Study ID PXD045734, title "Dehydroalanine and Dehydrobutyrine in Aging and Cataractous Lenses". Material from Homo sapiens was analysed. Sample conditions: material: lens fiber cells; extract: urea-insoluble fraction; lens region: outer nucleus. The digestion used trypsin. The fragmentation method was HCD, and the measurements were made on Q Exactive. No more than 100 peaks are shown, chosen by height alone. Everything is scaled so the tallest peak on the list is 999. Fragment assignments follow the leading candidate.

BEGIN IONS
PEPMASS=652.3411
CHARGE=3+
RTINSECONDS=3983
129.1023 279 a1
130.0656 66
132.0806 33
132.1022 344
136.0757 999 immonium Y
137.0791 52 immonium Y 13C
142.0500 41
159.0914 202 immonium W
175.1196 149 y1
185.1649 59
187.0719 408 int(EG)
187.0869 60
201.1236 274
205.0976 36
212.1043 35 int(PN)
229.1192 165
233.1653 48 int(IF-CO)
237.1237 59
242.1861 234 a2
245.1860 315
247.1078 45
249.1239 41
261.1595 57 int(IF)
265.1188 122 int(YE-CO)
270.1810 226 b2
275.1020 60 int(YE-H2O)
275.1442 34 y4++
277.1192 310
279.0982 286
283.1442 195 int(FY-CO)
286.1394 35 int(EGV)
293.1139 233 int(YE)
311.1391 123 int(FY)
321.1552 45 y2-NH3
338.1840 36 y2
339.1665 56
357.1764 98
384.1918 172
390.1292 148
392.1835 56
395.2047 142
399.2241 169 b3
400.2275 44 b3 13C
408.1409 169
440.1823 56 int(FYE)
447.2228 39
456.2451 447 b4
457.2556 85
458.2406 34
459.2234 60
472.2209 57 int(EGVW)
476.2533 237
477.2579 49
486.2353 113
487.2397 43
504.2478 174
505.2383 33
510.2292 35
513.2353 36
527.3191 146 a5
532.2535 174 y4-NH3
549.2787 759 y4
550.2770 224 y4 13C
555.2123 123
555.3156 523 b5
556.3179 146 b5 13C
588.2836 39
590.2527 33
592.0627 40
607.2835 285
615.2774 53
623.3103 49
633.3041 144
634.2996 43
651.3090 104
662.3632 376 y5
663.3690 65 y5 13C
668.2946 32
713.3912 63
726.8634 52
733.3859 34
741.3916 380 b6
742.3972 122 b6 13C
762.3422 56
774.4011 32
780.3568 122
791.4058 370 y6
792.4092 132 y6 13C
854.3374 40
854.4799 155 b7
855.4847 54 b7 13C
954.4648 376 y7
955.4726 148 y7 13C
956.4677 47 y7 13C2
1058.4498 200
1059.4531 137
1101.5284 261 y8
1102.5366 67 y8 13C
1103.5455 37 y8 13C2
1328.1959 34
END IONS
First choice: [Carbamidomethyl]-VLEGVWIFYELPNYR - moderate, 75%
Neutral mass: 1954.001 Da